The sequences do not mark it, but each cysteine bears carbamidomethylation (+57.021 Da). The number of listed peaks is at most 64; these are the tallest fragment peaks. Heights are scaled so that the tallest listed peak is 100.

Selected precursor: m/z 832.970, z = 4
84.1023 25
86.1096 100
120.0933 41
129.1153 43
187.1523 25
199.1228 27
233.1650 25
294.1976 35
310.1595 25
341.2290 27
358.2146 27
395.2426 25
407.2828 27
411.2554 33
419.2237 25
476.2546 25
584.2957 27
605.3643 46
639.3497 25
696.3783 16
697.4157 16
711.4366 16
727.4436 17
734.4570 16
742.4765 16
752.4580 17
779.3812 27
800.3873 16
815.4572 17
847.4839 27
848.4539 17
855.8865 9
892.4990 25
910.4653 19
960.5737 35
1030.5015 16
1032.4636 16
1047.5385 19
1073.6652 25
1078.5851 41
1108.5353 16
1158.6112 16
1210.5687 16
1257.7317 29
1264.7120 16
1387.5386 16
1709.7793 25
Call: KLYSFIASPAMGFTLITGILMLLIEPTLFK
Confidence in the match: 0.40
Lower-ranked matches: KLYSFIASPAMGFTIITGILMLLIEPTLFK, 0.20
The I/L forms fit the peaks equally well.
Neutral mass: 3327.851 Da
Peak identities (best match): 605.3643 = y5, 1078.5851 = b10, 960.5737 = y8, 358.2146 = internal-ILM, 847.4839 = y7, 419.2237 = internal-SFIA, 639.3497 = b5, 892.4990 = b8-H2O, 1073.6652 = y9

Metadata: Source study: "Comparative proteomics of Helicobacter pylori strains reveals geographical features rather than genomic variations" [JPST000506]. Experimental condition: organism: Helicobacter pylori. The digestion used trypsin.